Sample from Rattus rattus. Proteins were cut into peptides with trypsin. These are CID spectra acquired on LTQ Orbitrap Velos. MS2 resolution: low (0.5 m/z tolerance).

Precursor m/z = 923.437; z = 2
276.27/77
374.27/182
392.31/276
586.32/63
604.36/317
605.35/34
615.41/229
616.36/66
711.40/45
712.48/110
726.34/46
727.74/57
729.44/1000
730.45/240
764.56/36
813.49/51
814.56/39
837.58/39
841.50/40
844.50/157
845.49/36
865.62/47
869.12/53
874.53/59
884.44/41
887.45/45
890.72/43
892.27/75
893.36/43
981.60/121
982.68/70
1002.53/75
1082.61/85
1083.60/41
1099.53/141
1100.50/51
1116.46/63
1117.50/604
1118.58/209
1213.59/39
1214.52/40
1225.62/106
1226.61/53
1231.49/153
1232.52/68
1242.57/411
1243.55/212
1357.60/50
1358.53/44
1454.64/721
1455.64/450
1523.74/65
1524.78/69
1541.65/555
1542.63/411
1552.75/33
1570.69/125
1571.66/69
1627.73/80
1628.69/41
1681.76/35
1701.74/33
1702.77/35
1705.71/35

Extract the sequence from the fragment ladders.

The precursor's neutral mass is 1844.859 Da, given m/z 923.437 and charge 2+.

The y ladder begins at 19.018 (water plus a proton) and is read from the C-terminus:
y2 276.27: +257.25 = a gap that fits A + W, or C(+57.02) + P, or E + Q, or R + T (order open)
y(n) 615.41: +339.14 = a stretch of undetermined residues
y(n) 729.44: +114.03 = N
y(n) 844.50: +115.06 = D
y(n) 981.60: +137.10 = H
y(n) 1082.61: +101.01 = T
y(n) 1242.57: +159.96 = C(+57.02)
y(n) 1357.60: +115.03 = D
y(n) 1454.64: +97.04 = P
What is left from the last y ion to MH+: 391.23 = S with the terminal +304.21

With a proton (1.007) as the starting point, the b ladder from the N-terminus reads:
b1 392.31: +391.30 = S with the terminal +304.21
b3 604.36: +212.05 = a gap that fits D + P, or L/I + V (order open)
b(n) 1002.53: +398.17 = a stretch of undetermined residues
b(n) 1117.50: +114.97 = D
b(n) 1231.49: +113.99 = N
b(n) 1570.69: +339.20 = a stretch of undetermined residues
Step from the final b ion to the whole peptide (MH+ - H2O): 257.17 = a gap that fits A + W, or C(+57.02) + P, or E + Q, or R + T (order open)

Putting the steps together: (+304.21)-SPDC(+57.02)THDN[gap 339.20][gap 257.25]. This is not a full sequence.

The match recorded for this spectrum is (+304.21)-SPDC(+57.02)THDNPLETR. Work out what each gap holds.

339.20 = PLE (calculated 339.179)
257.25 = TR (calculated 257.149)
The peptide's calculated mass is 1844.863 Da.

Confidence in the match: 0.99
Assigned peaks:
- 276.27: y2
- 392.31: b1
- 586.32: b3-H2O
- 604.36: b3
- 605.35: b3 13C
- 615.41: y5
- 616.36: y5 13C
- 711.40: y6-H2O
- 712.48: y6-NH3 or b10-H2O++
- 729.44: y6
- 730.45: y6 13C
- 837.58: a5
- 844.50: y7
- 845.49: y7 13C
- 981.60: y8
- 982.68: y8 13C
- 1002.53: b6
- 1082.61: y9
- 1083.60: y9 13C
- 1099.53: b7-H2O
- 1100.50: b7-H2O 13C
- 1117.50: b7
- 1118.58: b7 13C
- 1213.59: b8-H2O
- 1214.52: b8-NH3
- 1225.62: y10-NH3
- 1226.61: y10-NH3 13C
- 1231.49: b8
- 1232.52: b8 13C
- 1242.57: y10
- 1243.55: y10 13C
- 1357.60: y11
- 1358.53: y11 13C
- 1454.64: y12
- 1455.64: y12 13C
- 1552.75: b11-H2O
- 1570.69: b11
- 1571.66: b11 13C